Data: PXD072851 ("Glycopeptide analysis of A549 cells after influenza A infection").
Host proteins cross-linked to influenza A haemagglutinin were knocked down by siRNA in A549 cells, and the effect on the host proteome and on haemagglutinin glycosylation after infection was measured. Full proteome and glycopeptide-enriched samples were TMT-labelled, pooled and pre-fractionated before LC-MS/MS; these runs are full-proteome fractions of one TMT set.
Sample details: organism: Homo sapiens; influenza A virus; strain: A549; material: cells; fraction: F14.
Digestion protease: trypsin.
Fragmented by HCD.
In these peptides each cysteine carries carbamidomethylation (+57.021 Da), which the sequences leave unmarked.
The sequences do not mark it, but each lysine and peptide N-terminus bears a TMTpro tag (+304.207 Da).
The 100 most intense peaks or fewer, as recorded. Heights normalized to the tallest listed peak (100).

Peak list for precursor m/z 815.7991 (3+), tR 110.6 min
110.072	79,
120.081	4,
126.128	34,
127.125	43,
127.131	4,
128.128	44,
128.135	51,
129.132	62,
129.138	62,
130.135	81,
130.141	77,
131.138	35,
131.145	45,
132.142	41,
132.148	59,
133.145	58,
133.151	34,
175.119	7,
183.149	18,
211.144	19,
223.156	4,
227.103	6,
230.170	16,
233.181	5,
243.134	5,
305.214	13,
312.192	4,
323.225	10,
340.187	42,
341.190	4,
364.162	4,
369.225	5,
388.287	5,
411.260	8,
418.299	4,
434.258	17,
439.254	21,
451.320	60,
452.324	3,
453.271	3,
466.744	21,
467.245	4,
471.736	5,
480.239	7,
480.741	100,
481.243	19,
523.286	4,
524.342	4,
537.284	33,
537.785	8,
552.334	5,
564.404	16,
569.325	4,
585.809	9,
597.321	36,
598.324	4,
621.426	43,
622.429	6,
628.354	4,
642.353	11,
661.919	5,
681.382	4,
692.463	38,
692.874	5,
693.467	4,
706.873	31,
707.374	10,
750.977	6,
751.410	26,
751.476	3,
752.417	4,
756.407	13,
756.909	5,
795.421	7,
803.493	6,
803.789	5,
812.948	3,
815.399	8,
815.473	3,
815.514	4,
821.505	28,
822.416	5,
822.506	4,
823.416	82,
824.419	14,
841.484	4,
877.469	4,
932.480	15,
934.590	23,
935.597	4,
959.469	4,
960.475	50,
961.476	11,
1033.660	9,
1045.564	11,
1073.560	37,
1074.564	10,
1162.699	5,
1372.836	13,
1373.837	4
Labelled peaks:
  110.072 H immonium
  126.128 reporter ion
  127.125 reporter ion
  127.131 reporter ion
  128.128 reporter ion
  128.135 reporter ion
  129.132 reporter ion
  129.138 reporter ion
  130.135 reporter ion
  130.141 reporter ion
  131.138 reporter ion
  131.145 reporter ion
  132.142 reporter ion
  132.148 reporter ion
  133.145 reporter ion
  133.151 reporter ion
  183.149 int. LP-CO
  211.144 int. LP
  227.103 int. PE
  243.134 int. LE
  305.214 whole tag
  340.187 int. PLE
  341.190 int. PLE+i
  364.162 int. PEH
  411.260 y5(2+)
  434.258 b1
  439.254 int. PLEV
  451.320 y1
  452.324 y1+i
  453.271 int. LPLE
  471.736 b5-H2O(2+)
  480.741 b5(2+)
  481.243 b5(2+)+i
  537.284 b6(2+)
  537.785 b6(2+)+i
  564.404 y2
  569.325 a2
  585.809 b7(2+)
  597.321 b2
  598.324 b2+i
  621.426 y3
  622.429 y3+i
  642.353 b8(2+)
  681.382 int. PLEVLE
  692.463 y4
  693.467 y4+i
  706.873 b9(2+)
  707.374 b9(2+)+i
  756.407 b10(2+)
  756.909 b10(2+)+i
  795.421 a4
  803.493 y5-H2O
  812.948 b11(2+)
  821.505 y5
  822.506 y5+i
  823.416 b4
  824.419 b4+i
  877.469 b12(2+)
  932.480 a5
  934.590 y6
  935.597 y6+i
  960.475 b5
  961.476 b5+i
  1033.660 y7
  1045.564 a6
  1073.560 b6
  1074.564 b6+i
  1162.699 y8
  1372.836 y10
  1373.837 y10+i
Best hit: EYPEHLPLEVLEAGIK
Estimated confidence: 99%
Other candidates: nothing close
Modified residues: only the fixed ones | Calculated monoisotopic mass: 2444.3812 Da | Matched intensity: 90% | Bond coverage: 14 of 15 | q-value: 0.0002 | Protein: DIS3-like exonuclease 1 (DIS3L, Q8TF46) | Protein's organism: Homo sapiens | Order not fixed by the main ion series: P3-E4